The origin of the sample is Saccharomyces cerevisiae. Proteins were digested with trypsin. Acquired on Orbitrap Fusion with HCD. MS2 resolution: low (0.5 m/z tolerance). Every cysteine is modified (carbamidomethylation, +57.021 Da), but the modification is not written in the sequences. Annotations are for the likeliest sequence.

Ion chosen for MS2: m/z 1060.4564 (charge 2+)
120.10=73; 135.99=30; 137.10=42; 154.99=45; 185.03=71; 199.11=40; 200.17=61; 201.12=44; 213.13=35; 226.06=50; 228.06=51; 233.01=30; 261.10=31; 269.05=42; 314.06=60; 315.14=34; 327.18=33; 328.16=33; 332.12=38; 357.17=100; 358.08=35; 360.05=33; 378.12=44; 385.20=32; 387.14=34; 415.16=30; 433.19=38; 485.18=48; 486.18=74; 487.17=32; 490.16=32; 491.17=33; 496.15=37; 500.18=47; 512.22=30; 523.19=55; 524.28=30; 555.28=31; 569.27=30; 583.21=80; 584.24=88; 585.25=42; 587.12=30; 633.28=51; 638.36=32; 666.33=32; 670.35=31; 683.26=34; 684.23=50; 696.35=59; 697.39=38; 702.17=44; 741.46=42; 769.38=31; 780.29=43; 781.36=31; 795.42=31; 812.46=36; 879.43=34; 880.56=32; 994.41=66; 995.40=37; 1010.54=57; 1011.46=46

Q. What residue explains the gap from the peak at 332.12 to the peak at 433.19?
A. Gap 101.07: threonine (T), residue mass 101.05.

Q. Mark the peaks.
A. 357.17 y(3) | 486.18 y(4) | 120.10 Imm-F | 185.03 b(2)-H2O | 994.41 y(8) | 314.06 b(3)-H2O | 633.28 y(5) | 226.06 y(2) | 154.99 y(1) | 702.17 b(7)-NH3 | 780.29 y(6) | 137.10 y(1)-H2O | 433.19 b(4) | 332.12 b(3) | 995.40 y(8) isotope | 358.08 y(3) isotope | 879.43 y(7) | 490.16 b(5) | 487.17 y(4) isotope | 135.99 Imm-Y | 587.12 b(6)-H2O

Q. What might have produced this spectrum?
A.
#1 DSETGDNPYFDVFFEMAK[Label:13C(6)15N(2)] | 0.99

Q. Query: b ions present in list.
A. b3, b4 and b5.